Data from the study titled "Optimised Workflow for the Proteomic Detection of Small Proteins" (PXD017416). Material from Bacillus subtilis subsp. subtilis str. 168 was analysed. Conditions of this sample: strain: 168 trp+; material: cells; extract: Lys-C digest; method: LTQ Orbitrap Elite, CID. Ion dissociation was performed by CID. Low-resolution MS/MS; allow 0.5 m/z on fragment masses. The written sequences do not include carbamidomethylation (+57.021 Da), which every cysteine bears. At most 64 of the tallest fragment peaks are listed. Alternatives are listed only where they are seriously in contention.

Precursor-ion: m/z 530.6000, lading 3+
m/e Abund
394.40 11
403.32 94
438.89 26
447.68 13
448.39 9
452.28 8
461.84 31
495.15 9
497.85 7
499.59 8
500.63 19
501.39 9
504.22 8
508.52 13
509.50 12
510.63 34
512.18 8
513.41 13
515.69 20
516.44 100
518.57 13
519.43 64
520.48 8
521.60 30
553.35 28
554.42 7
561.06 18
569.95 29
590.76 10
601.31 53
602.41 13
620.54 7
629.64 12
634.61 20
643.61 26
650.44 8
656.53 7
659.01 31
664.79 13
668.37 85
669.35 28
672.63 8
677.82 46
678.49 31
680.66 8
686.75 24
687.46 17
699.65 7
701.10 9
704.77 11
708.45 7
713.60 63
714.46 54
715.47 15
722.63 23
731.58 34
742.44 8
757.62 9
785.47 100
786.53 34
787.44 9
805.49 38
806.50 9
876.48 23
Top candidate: (+43.01)-GIRCALAHDTFSAK
Conf.: moderate, 75%
Alternative assignments: something unlisted [very weak, 25%]
What each peak is:
- 403.32: y7++
- 438.89: y8++
- 452.28: y4
- 461.84: b8++
- 519.43: b9++
- 553.35: y5
- 554.42: y5 isotope
- 569.95: b10++
- 601.31: b5
- 602.41: b5 isotope
- 643.61: b11++
- 650.44: y6-H2O
- 668.37: y6
- 669.35: y6 isotope
- 722.63: b13++
- 785.47: b7
- 786.53: b7 isotope
- 805.49: y7
- 806.50: y7 isotope
- 876.48: y8